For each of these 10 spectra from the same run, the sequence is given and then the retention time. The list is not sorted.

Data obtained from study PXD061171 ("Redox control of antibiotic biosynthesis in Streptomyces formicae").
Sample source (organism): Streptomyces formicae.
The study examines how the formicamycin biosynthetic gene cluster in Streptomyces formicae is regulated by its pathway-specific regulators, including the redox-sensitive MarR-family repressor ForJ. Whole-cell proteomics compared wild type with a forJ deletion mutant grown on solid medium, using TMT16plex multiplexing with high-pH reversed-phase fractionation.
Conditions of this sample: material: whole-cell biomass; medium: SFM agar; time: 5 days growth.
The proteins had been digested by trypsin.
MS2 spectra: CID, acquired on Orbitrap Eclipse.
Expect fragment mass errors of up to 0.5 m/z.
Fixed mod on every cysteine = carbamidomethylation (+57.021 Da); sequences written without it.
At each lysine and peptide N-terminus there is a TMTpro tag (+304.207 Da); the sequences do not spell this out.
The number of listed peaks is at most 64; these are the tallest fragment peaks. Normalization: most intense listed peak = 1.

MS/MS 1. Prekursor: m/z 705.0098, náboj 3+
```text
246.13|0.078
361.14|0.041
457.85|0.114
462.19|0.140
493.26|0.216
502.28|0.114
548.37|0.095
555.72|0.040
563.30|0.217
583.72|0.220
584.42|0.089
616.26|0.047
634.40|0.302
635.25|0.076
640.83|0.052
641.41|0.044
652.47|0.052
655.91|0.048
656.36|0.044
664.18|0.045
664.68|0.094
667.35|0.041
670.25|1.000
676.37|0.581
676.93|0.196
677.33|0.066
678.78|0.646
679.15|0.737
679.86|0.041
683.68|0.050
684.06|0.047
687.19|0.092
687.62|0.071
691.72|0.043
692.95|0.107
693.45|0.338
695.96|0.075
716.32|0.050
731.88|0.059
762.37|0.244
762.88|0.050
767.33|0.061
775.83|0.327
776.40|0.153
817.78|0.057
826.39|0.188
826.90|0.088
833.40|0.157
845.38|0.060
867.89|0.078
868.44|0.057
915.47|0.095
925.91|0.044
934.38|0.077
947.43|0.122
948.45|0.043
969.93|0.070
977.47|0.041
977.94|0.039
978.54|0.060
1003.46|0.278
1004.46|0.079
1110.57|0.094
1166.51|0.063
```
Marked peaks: y2 (246.13); y3 (361.14); y4 (462.19); y5 (563.30); y6 (634.40); y7 (762.37); y8 (833.40); y9 (947.43); y10 (1110.57); y10 2+ (555.72); b3 (716.32); b6 (1003.46); b6 2+ (502.28); b7 (1166.51); b8 2+ (640.83); b9 2+ (676.37); b11 2+ (775.83); b12 2+ (826.39); b15 2+ (969.93); y6-H2O (616.26); b5-NH3 (915.47); b9-H2O 2+ (667.35); b13-H2O 2+ (867.89); y6 M+1 (635.25); y9 M+1 (948.45); b6 M+1 (1004.46)
Rank 1: TYFESAYNAQATTDAR
Confidence: 0.99
Elution time: 63.8 minutes

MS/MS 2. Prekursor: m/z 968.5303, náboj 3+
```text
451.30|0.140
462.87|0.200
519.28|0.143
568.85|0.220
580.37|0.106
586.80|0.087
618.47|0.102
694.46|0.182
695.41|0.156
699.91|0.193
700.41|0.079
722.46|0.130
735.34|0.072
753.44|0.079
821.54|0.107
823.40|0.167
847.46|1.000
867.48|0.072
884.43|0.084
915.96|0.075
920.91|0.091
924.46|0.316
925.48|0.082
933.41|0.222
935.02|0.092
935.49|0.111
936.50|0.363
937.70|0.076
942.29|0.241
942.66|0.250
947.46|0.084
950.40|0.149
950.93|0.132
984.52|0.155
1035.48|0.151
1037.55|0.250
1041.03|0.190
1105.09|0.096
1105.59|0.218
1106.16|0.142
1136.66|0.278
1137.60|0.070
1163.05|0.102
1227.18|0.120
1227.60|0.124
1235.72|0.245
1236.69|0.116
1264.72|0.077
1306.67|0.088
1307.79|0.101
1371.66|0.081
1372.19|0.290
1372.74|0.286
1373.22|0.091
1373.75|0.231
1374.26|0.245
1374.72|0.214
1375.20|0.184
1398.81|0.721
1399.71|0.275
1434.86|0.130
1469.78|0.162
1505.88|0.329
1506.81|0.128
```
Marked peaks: y1 (451.30); y3 (694.46); y4 (823.40); y5 (936.50); y6 (1035.48); y9 (1398.81); y9 2+ (699.91); y10 (1469.78); y10 2+ (735.34); y13 2+ (884.43); y18 2+ (1105.09); y21 2+ (1264.72); b6 (867.48); b7 (924.46); b8 (1037.55); b9 (1136.66); b10 (1235.72); b11 (1306.67); b12 (1434.86); b13 (1505.88); b13 2+ (753.44); b16 2+ (935.49); b17 2+ (984.52); b18 2+ (1041.03); y2 or b3 (580.37); y19 2+ or b20 2+ (1163.05); b21 2+ or y20-H2O 2+ (1227.18); b7 M+1 (925.48); b9 M+1 (1137.60); b10 M+1 (1236.69); y9 M+1 (1399.71); b13 M+1 (1506.81)
Rank 1: AGFDTAGLVVAQAPEHVIENEK
Confidence: 0.99
Elution time: 82.4 minutes

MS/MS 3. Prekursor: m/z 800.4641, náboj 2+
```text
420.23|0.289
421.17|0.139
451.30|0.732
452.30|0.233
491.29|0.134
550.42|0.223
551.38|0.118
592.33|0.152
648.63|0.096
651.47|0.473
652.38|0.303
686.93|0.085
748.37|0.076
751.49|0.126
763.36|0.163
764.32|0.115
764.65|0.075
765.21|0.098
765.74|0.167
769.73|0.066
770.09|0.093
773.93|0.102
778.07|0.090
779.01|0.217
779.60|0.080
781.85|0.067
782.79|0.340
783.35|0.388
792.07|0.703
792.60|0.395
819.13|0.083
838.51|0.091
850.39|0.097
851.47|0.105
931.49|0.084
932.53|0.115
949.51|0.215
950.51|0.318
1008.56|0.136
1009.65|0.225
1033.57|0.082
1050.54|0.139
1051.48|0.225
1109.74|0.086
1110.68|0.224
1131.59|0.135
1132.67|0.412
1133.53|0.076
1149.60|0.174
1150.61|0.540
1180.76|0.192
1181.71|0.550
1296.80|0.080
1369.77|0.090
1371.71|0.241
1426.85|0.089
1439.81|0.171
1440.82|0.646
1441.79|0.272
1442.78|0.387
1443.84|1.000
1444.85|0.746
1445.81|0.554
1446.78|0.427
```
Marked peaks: y1 (451.30); y2 (550.42); y3 (651.47); y7 (1008.56); y8 (1109.74); y9 (1180.76); b1 (420.23); b2 (491.29); b3 (592.33); b5 (763.36); b6 (850.39); b7 (949.51); b8 (1050.54); b9 (1149.60); b7-H2O (931.49); b7-NH3 (932.53); b8-NH3 (1033.57); b9-H2O (1131.59); y1 M+1 (452.30)
Rank 1: DATGNSVTVK
Confidence: 0.99
Elution time: 49.7 minutes

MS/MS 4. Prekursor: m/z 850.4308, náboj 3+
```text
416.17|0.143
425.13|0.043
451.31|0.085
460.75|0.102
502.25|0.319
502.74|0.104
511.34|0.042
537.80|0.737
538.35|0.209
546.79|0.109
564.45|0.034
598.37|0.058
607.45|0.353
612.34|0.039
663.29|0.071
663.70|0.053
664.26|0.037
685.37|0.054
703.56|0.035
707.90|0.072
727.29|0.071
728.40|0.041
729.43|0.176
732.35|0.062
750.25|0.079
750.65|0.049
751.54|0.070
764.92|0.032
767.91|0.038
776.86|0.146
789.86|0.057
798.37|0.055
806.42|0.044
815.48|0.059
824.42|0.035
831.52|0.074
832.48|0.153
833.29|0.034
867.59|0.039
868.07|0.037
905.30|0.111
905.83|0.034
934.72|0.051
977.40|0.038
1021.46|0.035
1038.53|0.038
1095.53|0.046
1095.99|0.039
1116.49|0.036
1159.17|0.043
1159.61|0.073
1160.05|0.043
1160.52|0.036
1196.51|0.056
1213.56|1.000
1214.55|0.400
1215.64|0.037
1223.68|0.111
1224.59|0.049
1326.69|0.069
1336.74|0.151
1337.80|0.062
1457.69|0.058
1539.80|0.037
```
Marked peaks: y6 (727.29); y9 (1116.49); y10 (1213.56); y10 2+ (607.45); y11 (1326.69); y12 (1457.69); y12 2+ (729.43); y13 2+ (764.92); y14 2+ (815.48); b2 (564.45); b3 (663.29); b6 2+ (460.75); b7 (1021.46); b8 2+ (546.79); b9 (1223.68); b10 (1336.74); b17 2+ (1095.53); y10-NH3 (1196.51); b4-H2O (732.35); b5-H2O (831.52); b5-NH3 (832.48); y6 M+1 (728.40); b5-NH3 M+1 (833.29); y10 M+1 (1214.55); b9 M+1 (1224.59); b10 M+1 (1337.80)
Rank 1: QMVSVATAMIPFLEHDDANR
Confidence: 0.99
Elution time: 98.7 minutes

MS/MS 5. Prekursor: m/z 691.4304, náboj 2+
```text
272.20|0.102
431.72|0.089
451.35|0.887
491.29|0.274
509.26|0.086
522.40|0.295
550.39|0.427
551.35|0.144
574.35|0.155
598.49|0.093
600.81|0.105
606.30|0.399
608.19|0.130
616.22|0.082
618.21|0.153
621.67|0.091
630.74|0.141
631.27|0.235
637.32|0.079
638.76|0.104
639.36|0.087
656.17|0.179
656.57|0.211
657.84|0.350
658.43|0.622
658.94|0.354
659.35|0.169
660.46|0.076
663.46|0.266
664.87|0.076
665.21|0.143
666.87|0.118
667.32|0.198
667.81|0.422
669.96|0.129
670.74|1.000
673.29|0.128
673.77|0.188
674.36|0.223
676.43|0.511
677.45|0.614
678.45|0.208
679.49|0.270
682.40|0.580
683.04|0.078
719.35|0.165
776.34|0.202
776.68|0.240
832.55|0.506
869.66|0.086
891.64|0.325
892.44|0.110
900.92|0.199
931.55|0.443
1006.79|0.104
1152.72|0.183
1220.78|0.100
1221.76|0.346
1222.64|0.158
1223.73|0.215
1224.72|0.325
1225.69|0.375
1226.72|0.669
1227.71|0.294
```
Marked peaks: y1 (451.35); y2 (550.39); y3 (663.46); y4 (776.68); y5 (891.64); b2 (491.29); b3 (606.30); b4 (719.35); b5 (832.55); b6 (931.55); precursor-H2O 2+ (682.40); y2 M+1 (551.35); y5 M+1 (892.44)
Rank 1: ADDLIVK
Confidence: 0.99
Elution time: 69.4 minutes

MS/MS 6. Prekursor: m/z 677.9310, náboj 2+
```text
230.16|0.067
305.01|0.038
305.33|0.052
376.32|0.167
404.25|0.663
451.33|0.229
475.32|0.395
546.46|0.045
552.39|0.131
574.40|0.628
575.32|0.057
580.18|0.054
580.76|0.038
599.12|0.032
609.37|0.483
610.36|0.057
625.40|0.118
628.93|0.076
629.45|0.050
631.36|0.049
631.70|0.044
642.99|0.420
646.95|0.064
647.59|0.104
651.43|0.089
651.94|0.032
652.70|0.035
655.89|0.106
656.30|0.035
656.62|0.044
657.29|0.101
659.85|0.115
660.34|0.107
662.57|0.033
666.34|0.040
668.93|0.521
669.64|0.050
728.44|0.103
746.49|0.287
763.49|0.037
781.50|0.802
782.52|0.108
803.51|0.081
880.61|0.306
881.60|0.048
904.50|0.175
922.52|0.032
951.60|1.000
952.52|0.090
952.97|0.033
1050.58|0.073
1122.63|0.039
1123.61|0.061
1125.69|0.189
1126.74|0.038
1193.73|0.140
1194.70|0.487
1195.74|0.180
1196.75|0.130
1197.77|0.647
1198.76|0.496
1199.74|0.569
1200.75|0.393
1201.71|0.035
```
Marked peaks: y1 (451.33); y2 (552.39); y3 (609.37); y5 (781.50); y6 (880.61); y7 (951.60); b1 (404.25); b2 (475.32); b3 (574.40); b5 (746.49); b6 (803.51); b7 (904.50); y4-H2O (662.57); y5-H2O (763.49); b5-H2O (728.44); a1 (376.32); a3 (546.46); precursor-H2O 2+ (668.93); b3 M+1 (575.32); y3 M+1 (610.36); y5 M+1 (782.52); y6 M+1 (881.60); y7 M+1 (952.52)
Rank 1: VAVTAGTK
Confidence: 0.99
Elution time: 53.8 minutes

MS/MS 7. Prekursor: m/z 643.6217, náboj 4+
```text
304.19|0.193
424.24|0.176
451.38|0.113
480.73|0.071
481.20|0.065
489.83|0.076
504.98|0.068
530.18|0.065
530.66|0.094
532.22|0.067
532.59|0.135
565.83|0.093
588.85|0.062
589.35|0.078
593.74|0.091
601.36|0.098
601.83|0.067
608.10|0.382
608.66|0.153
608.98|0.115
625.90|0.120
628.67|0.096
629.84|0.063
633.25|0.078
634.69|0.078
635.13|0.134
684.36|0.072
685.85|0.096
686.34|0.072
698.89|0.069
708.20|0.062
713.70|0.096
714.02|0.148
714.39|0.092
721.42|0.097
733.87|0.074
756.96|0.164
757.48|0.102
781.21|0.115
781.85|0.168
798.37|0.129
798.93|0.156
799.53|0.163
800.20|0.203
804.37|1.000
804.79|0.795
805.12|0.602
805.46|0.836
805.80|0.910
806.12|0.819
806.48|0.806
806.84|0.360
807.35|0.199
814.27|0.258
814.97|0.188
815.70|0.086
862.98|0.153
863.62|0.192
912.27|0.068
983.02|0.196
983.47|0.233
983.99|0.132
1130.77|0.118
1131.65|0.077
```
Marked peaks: y1 (451.38); y2 2+ (304.19); y8 2+ (588.85); y10 2+ (685.85); y11 2+ (721.42); y12 2+ (756.96); y13 2+ (806.12); y14 2+ (862.98); y17 3+ (714.02); b4 2+ (424.24); b5 2+ (480.73); b7 (1130.77); b7 2+ (565.83); b8 2+ (601.36); b11 2+ (733.87); b16 2+ or y16-H2O 2+ (983.02); b7 M+1 (1131.65)
Rank 1: QREEIVAAGHAQLAADRK
Confidence: 0.99
Elution time: 48.5 minutes

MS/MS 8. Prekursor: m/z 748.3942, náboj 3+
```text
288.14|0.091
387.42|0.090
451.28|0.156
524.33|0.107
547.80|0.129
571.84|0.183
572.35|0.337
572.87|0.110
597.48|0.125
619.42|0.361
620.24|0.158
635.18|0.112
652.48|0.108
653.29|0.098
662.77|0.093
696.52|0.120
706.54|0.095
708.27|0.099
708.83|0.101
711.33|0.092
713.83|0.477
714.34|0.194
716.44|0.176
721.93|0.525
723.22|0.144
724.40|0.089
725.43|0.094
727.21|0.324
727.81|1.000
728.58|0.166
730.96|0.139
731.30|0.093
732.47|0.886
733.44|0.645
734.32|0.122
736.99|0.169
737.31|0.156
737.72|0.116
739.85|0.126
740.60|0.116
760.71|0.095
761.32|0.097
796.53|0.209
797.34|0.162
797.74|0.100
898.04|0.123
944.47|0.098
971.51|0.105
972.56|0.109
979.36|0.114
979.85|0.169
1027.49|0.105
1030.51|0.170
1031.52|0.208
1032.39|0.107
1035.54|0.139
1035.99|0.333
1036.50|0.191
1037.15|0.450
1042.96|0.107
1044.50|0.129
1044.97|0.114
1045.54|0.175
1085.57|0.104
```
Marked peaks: y2 (288.14); y3 (387.42); y4 (524.33); y5 (652.48); y7 (796.53); y9 (1030.51); y14 2+ (708.27); b2 (619.42); b3 (732.47); b6 (971.51); b7 (1085.57); b2 M+1 (620.24)
Rank 1: WQIPAANGASM[Oxidation]GSQHVLR
Confidence: 0.99
Elution time: 65.5 minutes

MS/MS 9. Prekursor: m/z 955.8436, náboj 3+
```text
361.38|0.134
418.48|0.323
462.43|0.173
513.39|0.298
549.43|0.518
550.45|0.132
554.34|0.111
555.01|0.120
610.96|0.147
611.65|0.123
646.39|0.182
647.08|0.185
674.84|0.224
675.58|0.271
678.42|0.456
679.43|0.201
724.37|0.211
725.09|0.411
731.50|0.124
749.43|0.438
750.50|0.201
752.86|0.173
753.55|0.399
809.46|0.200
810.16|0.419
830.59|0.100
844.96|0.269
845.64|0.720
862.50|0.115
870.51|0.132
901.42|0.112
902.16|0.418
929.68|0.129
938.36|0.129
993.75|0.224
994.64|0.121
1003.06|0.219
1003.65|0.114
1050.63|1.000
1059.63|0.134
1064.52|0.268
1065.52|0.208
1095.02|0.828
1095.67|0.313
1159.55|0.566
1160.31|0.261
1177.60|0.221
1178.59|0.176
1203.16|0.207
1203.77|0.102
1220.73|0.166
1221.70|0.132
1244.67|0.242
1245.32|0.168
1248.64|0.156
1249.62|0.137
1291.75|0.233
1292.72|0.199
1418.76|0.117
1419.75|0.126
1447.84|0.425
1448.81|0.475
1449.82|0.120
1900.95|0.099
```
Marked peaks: y3 (361.38); y4 (462.43); y5 (549.43); y6 (678.42); y7 (749.43); y8 (862.50); y10 (1064.52); y11 (1177.60); y12 (1248.64); y14 (1418.76); b1 (418.48); b5 (830.59); b7 (1050.63); b8 2+ (554.34); b9 (1220.73); b9 2+ (610.96); b10 (1291.75); b10 2+ (646.39); b12 (1447.84); b13 2+ (752.86); b14 2+ (809.46); b15 2+ (844.96); b20 2+ (1095.02); b21 2+ (1159.55); b18-H2O 2+ or b6 (993.75); y5 M+1 (550.45); y6 M+1 (679.43); y7 M+1 (750.50); y10 M+1 (1065.52); y11 M+1 (1178.59); b9 M+1 (1221.70); y12 M+1 (1249.62); b10 M+1 (1292.72); b12 M+1 (1448.81)
Rank 1: LPSDLYGGLAGVGLALDSLAESTGER
Confidence: 0.99
Elution time: 112.6 minutes

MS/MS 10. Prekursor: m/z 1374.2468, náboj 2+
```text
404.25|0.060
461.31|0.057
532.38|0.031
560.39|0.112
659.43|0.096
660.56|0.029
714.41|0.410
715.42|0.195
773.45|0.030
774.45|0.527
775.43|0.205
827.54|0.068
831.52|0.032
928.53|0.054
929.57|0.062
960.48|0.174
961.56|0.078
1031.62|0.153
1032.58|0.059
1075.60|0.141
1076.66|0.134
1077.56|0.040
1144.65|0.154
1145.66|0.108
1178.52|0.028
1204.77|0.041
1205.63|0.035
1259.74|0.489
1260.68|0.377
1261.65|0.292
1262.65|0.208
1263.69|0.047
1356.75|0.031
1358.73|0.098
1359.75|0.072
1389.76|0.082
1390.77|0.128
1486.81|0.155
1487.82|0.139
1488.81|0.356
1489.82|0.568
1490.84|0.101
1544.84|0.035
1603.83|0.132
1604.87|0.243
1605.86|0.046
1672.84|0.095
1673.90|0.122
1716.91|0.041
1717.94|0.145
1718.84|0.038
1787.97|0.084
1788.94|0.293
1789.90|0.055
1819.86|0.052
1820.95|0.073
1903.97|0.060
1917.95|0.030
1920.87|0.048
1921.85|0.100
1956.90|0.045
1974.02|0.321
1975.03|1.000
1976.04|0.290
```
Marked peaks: y6 (714.41); y7 (827.54); y8 (928.53); y9 (1075.60); y10 (1204.77); y11 (1261.65); y12 (1389.76); y13 (1488.81); y14 (1603.83); y15 (1716.91); y16 (1787.97); y18 (1974.02); b1 (404.25); b2 (461.31); b3 (560.39); b4 (659.43); b5 (774.45); b6 (831.52); b7 (960.48); b8 (1031.62); b9 (1144.65); b10 (1259.74); b11 (1358.73); b12 (1486.81); b14 (1672.84); b15 (1819.86); b16 (1920.87); y18-NH3 (1956.90); b16-NH3 (1903.97); a3 (532.38); b4 M+1 (660.56); y6 M+1 (715.42); b5 M+1 (775.43); b7 M+1 (961.56); b8 M+1 (1032.58); b9 M+1 (1145.66); y10 M+1 (1205.63); b10 M+1 (1260.68); y11 M+1 (1262.65); b11 M+1 (1359.75); b12 M+1 (1487.82); b14 M+1 (1673.90)
Rank 1: VGVVDGEALDVQGEFTLPLSELR
Confidence: 0.99
Elution time: 100.9 minutes